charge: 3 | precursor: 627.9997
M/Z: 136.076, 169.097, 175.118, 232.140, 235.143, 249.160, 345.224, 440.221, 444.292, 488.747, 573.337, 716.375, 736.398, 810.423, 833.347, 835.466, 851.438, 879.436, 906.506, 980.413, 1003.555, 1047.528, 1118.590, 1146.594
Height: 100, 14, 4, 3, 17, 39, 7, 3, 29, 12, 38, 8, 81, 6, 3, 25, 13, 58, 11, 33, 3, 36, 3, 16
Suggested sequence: YVERPAYPAVYEVLGR [firm, 99%]
Mods: none
Molecular formula: C88H132N22O24
Bond coverage: 11 of 15
Species: Pseudomonas putida
Precursor neutral mass: 1880.977 Da
Order not fixed by the main ion series: Y1-V2, E3-A6
Peaks accounted for: 175.118 -> y1; 232.140 -> y2; 345.224 -> y3; 444.292 -> y4; 573.337 -> y5; 736.398 -> y6; 835.466 -> y7; 906.506 -> y8; 1003.555 -> y9; 810.423 -> y14(2+); 716.375 -> b6; 879.436 -> b7; 440.221 -> b7(2+); 488.747 -> b8(2+); 1047.528 -> b9; 1146.594 -> b10; 235.143 -> a2; 851.438 -> a7; 169.097 -> internal PA; 136.076 -> immonium Y

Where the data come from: Source species: Pseudomonas putida KT2440. Experimental condition: strain: PaW85 (KT2440 isogenic); material: whole cells; genotype: wild type; medium: M9 glucose + casamino acids; time: mid-log phase. The peptides result from digestion with trypsin. Acquired on LTQ Orbitrap XL.